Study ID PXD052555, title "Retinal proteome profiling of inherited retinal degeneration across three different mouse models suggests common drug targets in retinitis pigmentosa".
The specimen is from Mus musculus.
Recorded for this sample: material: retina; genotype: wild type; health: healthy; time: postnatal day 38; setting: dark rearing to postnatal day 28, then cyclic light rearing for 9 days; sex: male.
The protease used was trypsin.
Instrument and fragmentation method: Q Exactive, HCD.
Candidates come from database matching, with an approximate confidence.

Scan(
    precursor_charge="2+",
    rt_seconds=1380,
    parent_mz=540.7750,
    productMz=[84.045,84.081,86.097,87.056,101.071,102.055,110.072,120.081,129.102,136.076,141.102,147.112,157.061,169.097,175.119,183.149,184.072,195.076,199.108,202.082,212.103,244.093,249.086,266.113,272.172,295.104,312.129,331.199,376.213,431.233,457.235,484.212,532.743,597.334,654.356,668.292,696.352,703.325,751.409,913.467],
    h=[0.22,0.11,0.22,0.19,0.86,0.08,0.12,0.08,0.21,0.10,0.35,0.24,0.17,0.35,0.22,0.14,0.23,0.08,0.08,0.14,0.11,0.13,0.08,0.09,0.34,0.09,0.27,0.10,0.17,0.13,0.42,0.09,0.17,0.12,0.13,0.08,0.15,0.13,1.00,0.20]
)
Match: [Carbamidomethyl]-GSQPGPPVER [70%]
Observed mass: 1079.535 Da
Peak labels: 175.119 y1 +R; 597.334 y5; 654.356 y6 +G; 751.409 y7 +P; 202.082 b2 +[Carbamidomethyl]-GS; 484.212 b5 +QPG; 431.233 y8-H2O 2+; 184.072 b2-H2O; 312.129 b3-H2O; 87.056 a1; 84.045 Imm-E-H2O; 101.071 Imm-Q; 102.055 Imm-E